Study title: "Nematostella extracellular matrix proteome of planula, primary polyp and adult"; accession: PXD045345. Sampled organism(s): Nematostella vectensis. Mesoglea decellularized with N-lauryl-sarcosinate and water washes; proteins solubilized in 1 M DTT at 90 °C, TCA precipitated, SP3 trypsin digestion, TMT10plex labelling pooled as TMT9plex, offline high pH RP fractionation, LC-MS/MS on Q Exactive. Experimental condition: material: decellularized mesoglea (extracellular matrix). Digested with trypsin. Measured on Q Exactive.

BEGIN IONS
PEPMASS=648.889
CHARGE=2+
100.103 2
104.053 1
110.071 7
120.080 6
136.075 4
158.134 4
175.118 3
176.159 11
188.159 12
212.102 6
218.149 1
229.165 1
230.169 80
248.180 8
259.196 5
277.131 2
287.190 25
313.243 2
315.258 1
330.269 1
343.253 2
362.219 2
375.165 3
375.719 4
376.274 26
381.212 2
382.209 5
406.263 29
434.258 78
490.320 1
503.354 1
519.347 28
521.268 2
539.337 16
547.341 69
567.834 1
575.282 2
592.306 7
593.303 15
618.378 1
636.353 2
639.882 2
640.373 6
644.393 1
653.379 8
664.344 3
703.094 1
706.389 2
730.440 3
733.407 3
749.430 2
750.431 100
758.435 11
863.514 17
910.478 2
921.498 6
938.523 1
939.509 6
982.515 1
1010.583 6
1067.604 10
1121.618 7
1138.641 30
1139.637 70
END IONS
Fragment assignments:
120.080  Imm-F
136.075  Imm-Y
212.102  internal PN
230.169  whole tag
259.196  a1
287.190  b1
375.165  internal PNY
375.719  y4(2+)
376.274  y1
406.263  a2
434.258  b2
519.347  a3
539.337  y2
547.341  b3
636.353  y3-NH3
639.882  precursor-H2O(2+)
640.373  precursor-NH3(2+)
644.393  b4
653.379  y3
730.440  a5
733.407  y4-NH3
750.431  y4
758.435  b5
863.514  y5
921.498  b6
1010.583  y6
Hits:
* [TMT6plex]-GFLPNYK[TMT6plex] - firm
Modifications: a TMT 6/10/11-plex tag on the N-terminus and a TMT 6/10/11-plex tag on K7
Molecular formula: C57[13C]8H99N11[15N]2O14
Monoisotopic mass: 1295.7644 Da
Protein: Uncharacterized protein (NEMVEDRAFT_v1g11770, A7SBY8)
Taxon: Nematostella vectensis
Residues the ladder does not order: none